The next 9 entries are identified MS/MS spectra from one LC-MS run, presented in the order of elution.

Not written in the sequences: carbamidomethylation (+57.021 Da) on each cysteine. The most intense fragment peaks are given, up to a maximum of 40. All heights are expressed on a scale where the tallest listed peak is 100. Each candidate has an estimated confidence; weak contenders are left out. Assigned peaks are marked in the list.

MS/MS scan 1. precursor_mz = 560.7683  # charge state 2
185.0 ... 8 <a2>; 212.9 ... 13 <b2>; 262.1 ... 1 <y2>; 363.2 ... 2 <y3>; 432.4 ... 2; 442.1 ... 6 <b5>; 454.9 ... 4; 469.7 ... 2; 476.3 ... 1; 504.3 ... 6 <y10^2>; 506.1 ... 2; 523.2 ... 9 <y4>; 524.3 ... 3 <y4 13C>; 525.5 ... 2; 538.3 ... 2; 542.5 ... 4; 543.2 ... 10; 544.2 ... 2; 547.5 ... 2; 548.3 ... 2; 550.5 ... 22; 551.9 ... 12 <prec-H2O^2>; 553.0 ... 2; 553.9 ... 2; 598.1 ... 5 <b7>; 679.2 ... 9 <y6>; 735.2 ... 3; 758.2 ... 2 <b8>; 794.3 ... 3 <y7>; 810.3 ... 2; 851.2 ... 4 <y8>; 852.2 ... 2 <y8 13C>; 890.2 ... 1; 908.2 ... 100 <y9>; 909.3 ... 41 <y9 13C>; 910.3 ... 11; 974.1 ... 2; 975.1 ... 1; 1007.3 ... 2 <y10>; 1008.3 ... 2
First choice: IVGGDGVCTDK
Confidence: 99%
Modifications: only the fixed ones
Chemical formula: C45H77N13O18S
Calculated monoisotopic mass: 1119.5230 Da
Error: -0.9 ppm
Intensity explained: 73%

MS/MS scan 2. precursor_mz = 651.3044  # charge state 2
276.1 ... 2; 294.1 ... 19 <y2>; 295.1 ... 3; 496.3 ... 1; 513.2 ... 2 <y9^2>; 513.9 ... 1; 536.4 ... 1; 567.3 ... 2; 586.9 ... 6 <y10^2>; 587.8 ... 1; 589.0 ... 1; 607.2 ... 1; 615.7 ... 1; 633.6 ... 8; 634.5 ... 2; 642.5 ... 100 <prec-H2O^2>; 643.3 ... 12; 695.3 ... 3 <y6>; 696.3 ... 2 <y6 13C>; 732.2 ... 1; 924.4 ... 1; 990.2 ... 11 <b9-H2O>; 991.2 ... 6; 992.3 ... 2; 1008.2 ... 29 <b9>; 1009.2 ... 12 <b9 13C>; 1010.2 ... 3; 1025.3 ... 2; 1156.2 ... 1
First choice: EFTNDKASDFK
Confidence: 99%
Modifications: none
Chemical formula: C57H84N14O21
Calculated monoisotopic mass: 1300.5935 Da
Error: +0.5 ppm
Intensity explained: 78%

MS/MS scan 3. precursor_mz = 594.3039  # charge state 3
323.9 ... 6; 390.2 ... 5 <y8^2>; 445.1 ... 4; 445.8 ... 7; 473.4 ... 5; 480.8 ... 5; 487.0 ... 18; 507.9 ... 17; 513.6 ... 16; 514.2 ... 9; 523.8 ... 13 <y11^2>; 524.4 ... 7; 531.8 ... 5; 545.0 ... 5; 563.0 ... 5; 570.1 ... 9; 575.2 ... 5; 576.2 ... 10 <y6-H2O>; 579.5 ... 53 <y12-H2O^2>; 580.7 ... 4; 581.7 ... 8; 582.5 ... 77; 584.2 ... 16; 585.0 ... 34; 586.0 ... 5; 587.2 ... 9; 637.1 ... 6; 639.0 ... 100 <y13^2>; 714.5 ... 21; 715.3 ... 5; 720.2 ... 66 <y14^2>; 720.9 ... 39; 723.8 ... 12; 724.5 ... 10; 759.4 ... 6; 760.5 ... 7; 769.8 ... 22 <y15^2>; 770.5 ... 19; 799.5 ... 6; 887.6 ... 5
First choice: EIVYTEPAVKGDTSSGK
Confidence: 90%
Modifications: none
Chemical formula: C77H125N19O29
Calculated monoisotopic mass: 1779.8891 Da
Error: +0.5 ppm
Intensity explained: 39%

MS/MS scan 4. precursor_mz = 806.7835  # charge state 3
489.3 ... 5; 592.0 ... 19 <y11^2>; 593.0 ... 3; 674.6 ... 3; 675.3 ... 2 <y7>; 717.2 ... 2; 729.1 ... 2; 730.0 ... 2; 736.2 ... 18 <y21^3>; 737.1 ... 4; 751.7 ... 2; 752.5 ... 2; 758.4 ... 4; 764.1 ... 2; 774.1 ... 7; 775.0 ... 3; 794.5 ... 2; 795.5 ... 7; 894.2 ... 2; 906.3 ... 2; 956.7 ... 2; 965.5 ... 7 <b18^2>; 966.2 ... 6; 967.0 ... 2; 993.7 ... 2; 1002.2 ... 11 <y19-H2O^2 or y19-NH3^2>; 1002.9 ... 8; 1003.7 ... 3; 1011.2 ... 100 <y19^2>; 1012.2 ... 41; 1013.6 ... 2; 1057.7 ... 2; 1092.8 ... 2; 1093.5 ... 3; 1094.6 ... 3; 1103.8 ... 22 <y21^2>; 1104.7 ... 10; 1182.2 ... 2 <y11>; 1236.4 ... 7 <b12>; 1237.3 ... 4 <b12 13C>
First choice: VLGKPIELVTADHQNKADIAASK
Confidence: 90%
Modifications: none
Chemical formula: C106H180N30O34
Calculated monoisotopic mass: 2417.3278 Da
Error: +0.4 ppm
Intensity explained: 58%

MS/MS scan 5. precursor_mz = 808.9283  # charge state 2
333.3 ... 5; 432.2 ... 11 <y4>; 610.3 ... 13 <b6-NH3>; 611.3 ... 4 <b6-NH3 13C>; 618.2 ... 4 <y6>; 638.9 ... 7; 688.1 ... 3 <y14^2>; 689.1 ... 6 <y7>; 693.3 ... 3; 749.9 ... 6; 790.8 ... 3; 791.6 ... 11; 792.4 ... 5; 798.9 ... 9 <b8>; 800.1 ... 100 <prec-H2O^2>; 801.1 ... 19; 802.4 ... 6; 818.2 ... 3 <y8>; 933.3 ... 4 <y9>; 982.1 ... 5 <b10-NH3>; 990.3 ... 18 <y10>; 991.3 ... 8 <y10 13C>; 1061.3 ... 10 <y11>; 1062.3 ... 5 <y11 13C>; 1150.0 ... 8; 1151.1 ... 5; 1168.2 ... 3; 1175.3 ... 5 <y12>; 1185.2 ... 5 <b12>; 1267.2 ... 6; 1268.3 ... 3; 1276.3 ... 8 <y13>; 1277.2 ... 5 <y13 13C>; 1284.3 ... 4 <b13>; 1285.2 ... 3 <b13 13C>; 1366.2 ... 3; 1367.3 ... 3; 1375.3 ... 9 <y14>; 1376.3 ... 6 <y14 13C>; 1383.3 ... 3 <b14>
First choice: QIVTNAGDEASVVVSK
Confidence: 99%
Modifications: none
Chemical formula: C68H117N19O26
Calculated monoisotopic mass: 1615.8417 Da
Error: +0.2 ppm
Intensity explained: 72%

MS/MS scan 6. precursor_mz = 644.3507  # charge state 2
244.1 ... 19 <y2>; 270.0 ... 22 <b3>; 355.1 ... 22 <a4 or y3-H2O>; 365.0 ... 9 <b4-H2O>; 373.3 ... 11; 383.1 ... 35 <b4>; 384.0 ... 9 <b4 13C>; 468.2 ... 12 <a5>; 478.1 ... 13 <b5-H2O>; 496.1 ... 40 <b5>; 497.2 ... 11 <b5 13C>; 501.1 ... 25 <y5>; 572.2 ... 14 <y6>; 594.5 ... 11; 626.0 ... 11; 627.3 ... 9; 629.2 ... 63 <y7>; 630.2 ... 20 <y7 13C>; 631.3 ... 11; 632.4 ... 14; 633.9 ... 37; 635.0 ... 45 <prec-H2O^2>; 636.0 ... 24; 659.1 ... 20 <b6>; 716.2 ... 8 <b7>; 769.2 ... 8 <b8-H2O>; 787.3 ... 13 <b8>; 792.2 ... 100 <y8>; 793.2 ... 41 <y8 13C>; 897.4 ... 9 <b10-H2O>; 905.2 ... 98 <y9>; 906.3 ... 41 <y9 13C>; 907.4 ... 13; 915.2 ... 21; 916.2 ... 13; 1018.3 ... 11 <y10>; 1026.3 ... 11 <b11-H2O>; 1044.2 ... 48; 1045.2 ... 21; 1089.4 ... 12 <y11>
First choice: TPAIIYGAGAEPK
Confidence: 99%
Modifications: none
Chemical formula: C59H94N14O18
Calculated monoisotopic mass: 1286.6871 Da
Error: -0.2 ppm
Intensity explained: 75%

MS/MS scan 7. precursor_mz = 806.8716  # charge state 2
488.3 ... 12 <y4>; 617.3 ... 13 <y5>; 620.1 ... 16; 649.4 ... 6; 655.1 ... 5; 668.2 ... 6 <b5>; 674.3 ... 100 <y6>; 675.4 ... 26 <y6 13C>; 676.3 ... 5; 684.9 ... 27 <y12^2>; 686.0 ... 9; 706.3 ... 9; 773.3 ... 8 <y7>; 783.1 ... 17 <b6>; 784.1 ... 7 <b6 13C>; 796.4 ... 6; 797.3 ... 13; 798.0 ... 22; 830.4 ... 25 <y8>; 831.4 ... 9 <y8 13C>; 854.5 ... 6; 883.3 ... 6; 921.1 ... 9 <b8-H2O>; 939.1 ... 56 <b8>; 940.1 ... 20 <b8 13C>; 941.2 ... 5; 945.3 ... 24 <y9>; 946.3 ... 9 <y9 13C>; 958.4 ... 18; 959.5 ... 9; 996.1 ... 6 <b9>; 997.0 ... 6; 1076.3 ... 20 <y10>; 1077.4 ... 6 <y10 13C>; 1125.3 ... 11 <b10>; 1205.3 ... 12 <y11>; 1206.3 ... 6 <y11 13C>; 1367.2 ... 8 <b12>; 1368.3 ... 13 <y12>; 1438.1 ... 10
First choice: MLYEMDGVGEELAR
Confidence: 99%
Modifications: none
Chemical formula: C68H109N17O24S2
Calculated monoisotopic mass: 1611.7273 Da
Error: +0.8 ppm
Intensity explained: 75%

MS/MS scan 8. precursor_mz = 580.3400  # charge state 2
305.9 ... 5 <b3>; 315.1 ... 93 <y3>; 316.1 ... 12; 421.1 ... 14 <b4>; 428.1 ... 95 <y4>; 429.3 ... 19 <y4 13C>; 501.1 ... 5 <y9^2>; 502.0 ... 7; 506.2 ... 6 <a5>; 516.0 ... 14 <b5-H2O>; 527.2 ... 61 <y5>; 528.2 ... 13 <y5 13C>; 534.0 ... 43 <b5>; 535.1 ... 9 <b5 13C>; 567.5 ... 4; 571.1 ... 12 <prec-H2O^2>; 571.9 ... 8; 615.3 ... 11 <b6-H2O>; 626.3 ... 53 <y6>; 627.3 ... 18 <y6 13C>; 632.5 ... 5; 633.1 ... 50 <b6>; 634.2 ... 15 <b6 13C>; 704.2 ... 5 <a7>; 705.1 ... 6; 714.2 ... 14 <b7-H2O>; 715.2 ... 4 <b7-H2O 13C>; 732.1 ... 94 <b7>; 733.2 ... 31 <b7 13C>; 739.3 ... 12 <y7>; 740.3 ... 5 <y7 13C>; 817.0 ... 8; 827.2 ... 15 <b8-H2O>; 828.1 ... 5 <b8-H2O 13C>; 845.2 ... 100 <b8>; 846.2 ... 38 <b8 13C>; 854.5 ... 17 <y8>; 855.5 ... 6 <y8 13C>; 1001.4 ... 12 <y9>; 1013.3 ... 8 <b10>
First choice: TGFDLVVIPAK
Confidence: 99%
Modifications: none
Chemical formula: C55H90N12O15
Calculated monoisotopic mass: 1158.6649 Da
Error: +0.5 ppm
Intensity explained: 95%

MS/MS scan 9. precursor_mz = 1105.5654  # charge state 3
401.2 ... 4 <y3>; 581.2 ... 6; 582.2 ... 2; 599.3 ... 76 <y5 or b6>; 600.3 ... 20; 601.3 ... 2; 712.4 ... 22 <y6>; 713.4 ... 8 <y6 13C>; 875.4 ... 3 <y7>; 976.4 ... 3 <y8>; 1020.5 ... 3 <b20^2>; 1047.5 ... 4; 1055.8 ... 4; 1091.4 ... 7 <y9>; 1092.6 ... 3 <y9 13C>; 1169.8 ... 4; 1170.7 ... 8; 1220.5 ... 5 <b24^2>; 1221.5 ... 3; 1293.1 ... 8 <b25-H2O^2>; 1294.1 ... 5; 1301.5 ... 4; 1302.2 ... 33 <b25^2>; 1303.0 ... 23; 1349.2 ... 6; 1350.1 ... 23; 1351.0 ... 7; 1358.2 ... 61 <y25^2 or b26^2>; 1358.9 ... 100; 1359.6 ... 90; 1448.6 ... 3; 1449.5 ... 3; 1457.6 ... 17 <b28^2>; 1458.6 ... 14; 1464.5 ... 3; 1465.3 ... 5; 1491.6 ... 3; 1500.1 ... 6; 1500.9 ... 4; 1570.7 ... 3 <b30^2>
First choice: LALEGDKGELGEVAIMNLADALDTYIPTPER
Confidence: 90%
Modifications: none
Chemical formula: C145H236N36O50S
Calculated monoisotopic mass: 3313.6752 Da
Error: -0.2 ppm
Intensity explained: 42%

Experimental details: Digest: trypsin. Acquired on LTQ Orbitrap. Expect fragment mass errors of up to 0.5 m/z.